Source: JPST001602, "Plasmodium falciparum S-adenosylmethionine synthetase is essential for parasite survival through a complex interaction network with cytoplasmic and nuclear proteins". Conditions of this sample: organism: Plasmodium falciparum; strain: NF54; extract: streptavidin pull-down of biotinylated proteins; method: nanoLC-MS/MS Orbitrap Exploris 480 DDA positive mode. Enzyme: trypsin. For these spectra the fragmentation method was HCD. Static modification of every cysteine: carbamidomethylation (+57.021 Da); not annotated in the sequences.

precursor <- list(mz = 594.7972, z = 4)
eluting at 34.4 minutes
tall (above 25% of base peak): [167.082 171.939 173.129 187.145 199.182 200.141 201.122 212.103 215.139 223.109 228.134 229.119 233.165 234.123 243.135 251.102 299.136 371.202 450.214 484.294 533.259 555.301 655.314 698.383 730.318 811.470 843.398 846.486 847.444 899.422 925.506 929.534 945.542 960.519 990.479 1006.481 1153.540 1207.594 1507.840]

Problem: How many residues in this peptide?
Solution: Length: 20 residues.

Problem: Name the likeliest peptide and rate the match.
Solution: YSLNDHYIFNPSNLDVLHSK
Certainty: 99%

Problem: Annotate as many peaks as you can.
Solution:
y_3 371.202
y_4 484.294
y_6 698.383
y_7 811.470
y_8 925.506
y_10++ 555.301
b_2 251.102
b_6 730.318
b_8 1006.481
b_9 1153.540
a_2 223.109
internal-NPS 299.136

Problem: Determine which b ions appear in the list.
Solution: b2, b6, b8 and b9.

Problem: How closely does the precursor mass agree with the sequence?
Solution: The calculated value is m/z 594.7959, and the resulting error is +2.1 ppm.

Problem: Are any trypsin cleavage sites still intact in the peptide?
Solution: The peptide contains none.

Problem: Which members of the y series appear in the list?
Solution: y3, y4, y6, y7, y8 and y10.